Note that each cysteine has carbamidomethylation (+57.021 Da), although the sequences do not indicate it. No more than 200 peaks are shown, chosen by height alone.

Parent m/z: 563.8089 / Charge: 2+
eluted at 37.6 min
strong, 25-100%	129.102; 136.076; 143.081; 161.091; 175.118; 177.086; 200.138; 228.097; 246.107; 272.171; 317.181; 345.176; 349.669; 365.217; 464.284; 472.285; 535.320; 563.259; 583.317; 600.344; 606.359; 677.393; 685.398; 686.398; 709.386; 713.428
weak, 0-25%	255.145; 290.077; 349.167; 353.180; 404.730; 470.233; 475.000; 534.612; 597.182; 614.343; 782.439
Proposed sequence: STGVPAPVVAAAS
Conf.: 99%
Lower-ranked matches: none
Modifications: none
Calculated mass: 1125.6030 Da
Precursor mass error: +0.2 ppm
Cleavages seen: 5 of 12
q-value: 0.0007
Protein: Lipolytic enzyme, G-D-S-L (MSMEI_5133, I7G775)
Protein positions: 305-317
Protein's organism: Mycolicibacterium smegmatis
Measured neutral mass: 1125.603 Da
Fragment ions: 177.086 = y2, 614.343 = y7, 782.439 = y9, 246.107 = b3, 345.176 = b4, 709.386 = b8, 228.097 = b3-H2O, 161.091 = a2, 317.181 = a4, 365.217 = int. VPAP, 464.284 = int. PAPVV, 535.320 = int. PAPVVA

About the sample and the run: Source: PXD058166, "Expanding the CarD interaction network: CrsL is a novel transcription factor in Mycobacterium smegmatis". Species sampled: Mycolicibacterium smegmatis. The proteins underwent trypsin digestion. Mass spectrometer: Orbitrap Fusion Lumos. Fragmentation method: HCD.